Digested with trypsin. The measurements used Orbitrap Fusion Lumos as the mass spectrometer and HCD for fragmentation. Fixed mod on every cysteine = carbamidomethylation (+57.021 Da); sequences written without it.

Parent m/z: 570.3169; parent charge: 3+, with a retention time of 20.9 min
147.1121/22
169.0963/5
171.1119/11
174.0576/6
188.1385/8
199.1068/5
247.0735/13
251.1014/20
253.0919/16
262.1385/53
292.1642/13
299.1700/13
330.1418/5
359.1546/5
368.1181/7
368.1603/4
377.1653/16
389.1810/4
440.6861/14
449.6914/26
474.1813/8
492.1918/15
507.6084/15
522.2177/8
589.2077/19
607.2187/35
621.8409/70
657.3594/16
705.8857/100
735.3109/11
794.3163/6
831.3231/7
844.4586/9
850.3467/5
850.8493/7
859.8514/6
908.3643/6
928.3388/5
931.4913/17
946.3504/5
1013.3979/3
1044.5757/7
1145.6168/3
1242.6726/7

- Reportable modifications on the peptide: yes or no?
  Negative.

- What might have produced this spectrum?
  1. LGQPAPTLSGGEAQRVK: very high, 99%

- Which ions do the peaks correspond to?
  y1 +K (147.1121) | y8 (844.4586) | y9 +S (931.4913) | y10 +L (1044.5757) | y11 +T (1145.6168) | y12 +P (1242.6726) | y12++ (621.8409) | y13++ +A (657.3594) | y14++ +P (705.8857) | b2 +LG (171.1119) | b3 +Q (299.1700) | internal PA (169.0963) | internal PT (199.1068)

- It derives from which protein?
  UvrABC system protein A (uvrA, A0QYW4), residues 833 to 849.

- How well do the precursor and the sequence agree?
  Theoretical m/z 570.3162; mass error +1.2 ppm.

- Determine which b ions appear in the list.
  b2 and b3.

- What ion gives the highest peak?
  m/z 705.8857 is y14++: the last 14 residues (PAPTLSGGEAQRVK), charge 2+.